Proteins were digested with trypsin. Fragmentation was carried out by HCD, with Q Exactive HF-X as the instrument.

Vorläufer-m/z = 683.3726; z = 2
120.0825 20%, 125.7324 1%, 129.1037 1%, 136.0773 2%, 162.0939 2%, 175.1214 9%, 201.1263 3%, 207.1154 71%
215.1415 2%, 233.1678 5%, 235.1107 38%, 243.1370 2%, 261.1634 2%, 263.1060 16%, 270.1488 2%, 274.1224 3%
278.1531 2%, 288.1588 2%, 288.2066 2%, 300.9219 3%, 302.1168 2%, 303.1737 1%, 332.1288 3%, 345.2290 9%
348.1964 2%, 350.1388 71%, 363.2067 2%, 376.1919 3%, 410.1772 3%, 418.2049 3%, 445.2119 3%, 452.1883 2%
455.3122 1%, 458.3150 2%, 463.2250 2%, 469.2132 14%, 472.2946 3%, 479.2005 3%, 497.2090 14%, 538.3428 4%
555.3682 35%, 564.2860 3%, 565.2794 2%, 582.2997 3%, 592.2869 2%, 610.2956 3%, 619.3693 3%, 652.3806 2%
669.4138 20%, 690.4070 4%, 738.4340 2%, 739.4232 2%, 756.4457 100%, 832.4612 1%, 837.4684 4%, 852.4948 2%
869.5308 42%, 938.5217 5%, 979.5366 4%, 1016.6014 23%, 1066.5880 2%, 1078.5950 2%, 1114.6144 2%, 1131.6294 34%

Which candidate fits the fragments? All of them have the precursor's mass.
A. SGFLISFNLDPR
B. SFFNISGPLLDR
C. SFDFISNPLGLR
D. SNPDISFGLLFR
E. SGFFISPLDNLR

C. Matched b and y fragment ions: 2 for A, 3 for B, 14 for C, 1 for D and 2 for E.

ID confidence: 99%
Interpreted peaks: 120.0825 Imm-F, 175.1214 y1, 201.1263 int. IS, 207.1154 a2, 233.1678 int. FI-CO, 235.1107 b2, 261.1634 int. FI, 263.1060 int. FD, 288.2066 y2, 332.1288 b3-H2O, 345.2290 y3, 348.1964 int. FIS, 350.1388 b3, 376.1919 int. DFI, 410.1772 int. FDF, 458.3150 y4, 463.2250 int. DFIS, 469.2132 a4, 479.2005 b4-H2O, 497.2090 b4, 538.3428 y5-NH3, 555.3682 y5, 582.2997 a5, 592.2869 b5-H2O, 610.2956 b5, 652.3806 y6-NH3, 669.4138 y6, 738.4340 y7-H2O, 739.4232 y7-NH3, 756.4457 y7, 869.5308 y8, 1016.6014 y9, 1131.6294 y10